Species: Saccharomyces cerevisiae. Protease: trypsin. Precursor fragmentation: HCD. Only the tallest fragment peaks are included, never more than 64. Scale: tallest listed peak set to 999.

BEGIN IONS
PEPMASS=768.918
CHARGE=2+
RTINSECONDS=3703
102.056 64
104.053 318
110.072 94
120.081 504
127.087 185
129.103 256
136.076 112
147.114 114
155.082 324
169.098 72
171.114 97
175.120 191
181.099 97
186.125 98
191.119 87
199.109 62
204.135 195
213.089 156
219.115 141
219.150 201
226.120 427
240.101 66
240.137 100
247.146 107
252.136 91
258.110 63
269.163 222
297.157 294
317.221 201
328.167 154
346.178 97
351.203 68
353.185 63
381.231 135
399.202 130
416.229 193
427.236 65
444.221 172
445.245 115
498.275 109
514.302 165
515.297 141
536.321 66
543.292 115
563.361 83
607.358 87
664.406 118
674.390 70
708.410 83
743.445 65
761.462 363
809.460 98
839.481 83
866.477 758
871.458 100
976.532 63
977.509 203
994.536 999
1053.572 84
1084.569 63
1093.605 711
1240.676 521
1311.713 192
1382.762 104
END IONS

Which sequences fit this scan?
1. GPAAFVQGTTATIFR (confidence 0.99)

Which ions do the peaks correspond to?
175.120: y1+
536.321: y4+
607.358: y5+
708.410: y6+
809.460: y7+
866.477: y8+
994.536: y9+
1093.605: y10+
1240.676: y11+
1311.713: y12+
155.082: b2+
226.120: b3+
297.157: b4+
543.292: b6+
976.532: y9-H2O+
977.509: y9-NH3+
127.087: a2+
269.163: a4+
515.297: a6+
169.098: int(PA)
191.119: int(AF-CO)
219.115: int(AF)
219.150: int(FV-CO)
240.137: int(PAA)
247.146: int(FV)
120.081: imm F

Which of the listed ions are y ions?
y1, y4, y5, y6, y7, y8, y9, y10, y11 and y12.

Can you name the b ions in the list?
b2, b3, b4 and b6.

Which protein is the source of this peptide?
Uncharacterized mitochondrial carrier YFR045W (YFR045W, P43617), residues 179 to 193.